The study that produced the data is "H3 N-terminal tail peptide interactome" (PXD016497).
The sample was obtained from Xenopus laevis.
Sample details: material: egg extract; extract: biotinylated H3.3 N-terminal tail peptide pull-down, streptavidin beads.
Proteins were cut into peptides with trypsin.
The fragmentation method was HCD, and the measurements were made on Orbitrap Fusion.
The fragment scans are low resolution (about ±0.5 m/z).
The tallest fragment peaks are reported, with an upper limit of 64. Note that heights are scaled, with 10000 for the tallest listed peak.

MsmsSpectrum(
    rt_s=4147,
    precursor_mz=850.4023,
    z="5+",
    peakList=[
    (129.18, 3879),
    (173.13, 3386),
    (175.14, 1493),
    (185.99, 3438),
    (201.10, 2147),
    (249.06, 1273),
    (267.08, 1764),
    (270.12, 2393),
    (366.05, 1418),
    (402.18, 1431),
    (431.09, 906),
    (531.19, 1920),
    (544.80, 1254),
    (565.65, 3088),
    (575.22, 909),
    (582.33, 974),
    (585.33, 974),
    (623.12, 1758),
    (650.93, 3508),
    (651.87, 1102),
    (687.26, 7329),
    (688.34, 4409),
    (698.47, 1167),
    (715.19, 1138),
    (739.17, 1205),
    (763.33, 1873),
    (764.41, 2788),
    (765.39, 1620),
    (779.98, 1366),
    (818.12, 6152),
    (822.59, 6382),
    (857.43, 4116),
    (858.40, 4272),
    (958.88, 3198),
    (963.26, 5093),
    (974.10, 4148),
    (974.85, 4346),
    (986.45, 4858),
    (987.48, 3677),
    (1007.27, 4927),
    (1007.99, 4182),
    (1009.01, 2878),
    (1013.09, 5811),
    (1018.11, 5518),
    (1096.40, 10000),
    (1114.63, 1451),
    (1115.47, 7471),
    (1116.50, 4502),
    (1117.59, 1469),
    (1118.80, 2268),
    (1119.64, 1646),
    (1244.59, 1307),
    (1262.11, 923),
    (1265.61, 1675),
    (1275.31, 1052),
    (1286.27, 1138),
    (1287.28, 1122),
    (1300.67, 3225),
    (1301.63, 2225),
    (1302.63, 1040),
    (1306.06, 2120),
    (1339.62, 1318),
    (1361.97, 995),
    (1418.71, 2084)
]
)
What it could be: {"ISSMNSAHC(diox)EHVEDEGESRYVLTDIIGKEEGIGVENLR": 0.30, "ISSM(diox)NSAHCEHVEDEGESRYVLTDIIGKEEGIGVENLR": 0.05}
Too few site-determining ions to place the modification firmly.
Matched peaks for the first candidate: 175.14 y(1), 402.18 y(3), 531.19 y(4), 687.26 y(6), 857.43 y(8), 986.45 y(9), 1115.47 y(10), 1300.67 y(12), 650.93 y(12)(2+), 974.10 y(26)(3+), 1007.27 y(27)(3+), 201.10 b(2), 267.08 b(5)(2+), 963.26 b(9), 1361.97 b(24)(2+), 1244.59 b(22)-18(2+), 173.13 a(2), 270.12 y(2)-18 or b(3)-18, 1265.61 y(23)-17(2+) or y(23)-18(2+), 987.48 y(9)+i, 1116.50 y(10)+i, 1301.63 y(12)+i